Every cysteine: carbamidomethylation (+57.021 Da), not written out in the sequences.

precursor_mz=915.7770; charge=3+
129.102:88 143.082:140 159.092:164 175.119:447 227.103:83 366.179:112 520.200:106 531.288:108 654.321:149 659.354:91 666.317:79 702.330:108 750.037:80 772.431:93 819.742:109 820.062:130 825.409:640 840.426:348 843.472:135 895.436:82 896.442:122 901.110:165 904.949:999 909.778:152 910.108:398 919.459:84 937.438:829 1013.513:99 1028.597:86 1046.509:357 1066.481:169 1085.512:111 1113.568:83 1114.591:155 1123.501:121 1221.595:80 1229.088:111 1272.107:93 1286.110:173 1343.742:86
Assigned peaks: nothing assigned
Candidate: no reliable match
Observed mass: 2744.309 Da

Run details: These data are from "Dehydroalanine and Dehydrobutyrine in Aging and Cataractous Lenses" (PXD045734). The sample material stems from Homo sapiens. The study quantifies dehydroalanine and dehydrobutyrine modifications on human lens proteins as a function of donor age and age-related nuclear cataract. Lenses from donors of different age groups, with or without cataract, were dissected into regions and fractionated by solubility before label-free proteomics. Sample conditions: material: lens fiber cells; extract: urea-insoluble fraction. Proteins were proteolysed with trypsin. Instrument used: Q Exactive. Fragmentation used: HCD.